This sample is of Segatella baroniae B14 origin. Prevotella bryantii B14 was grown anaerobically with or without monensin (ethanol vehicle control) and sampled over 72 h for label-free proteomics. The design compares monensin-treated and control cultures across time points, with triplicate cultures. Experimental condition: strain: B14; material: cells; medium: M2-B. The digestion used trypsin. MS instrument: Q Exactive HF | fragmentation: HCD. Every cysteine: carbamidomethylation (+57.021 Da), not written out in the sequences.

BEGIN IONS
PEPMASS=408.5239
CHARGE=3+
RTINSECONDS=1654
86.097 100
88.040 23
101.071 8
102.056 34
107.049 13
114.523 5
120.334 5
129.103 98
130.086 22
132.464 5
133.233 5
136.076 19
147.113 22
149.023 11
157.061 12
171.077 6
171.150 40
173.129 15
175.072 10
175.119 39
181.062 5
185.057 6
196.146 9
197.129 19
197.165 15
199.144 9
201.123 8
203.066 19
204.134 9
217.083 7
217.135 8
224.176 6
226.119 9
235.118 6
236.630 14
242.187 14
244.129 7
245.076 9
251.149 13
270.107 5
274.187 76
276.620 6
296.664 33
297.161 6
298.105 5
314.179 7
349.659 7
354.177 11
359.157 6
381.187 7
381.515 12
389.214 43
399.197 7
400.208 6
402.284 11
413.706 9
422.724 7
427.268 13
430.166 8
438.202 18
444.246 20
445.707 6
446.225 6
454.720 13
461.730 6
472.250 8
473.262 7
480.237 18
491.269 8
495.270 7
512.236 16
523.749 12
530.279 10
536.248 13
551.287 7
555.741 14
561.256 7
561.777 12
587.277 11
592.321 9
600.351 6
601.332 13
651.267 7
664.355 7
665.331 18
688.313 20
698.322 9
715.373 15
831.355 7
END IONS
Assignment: KLSDEDM(ox)DVR 99%
Elemental formula: C48H82N14O21S
Calculated mass: 1222.5500 Da
Precursor error: -0.1 ppm
Matched intensity: 32%
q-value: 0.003
Observed mass: 1222.550 Da
Peptide ends: one end was not made by the enzyme
Explained peaks: [(86.097, "Imm-L/I"), (88.040, "Imm-D"), (102.056, "Imm-E"), (175.119, "y1"), (224.176, "b2-H2O"), (242.187, "b2"), (274.187, "y2"), (389.214, "y3"), (444.246, "b4"), (472.250, "y4-CH4SO"), (536.248, "y4"), (587.277, "y5-CH4SO"), (651.267, "y5"), (688.313, "b6")]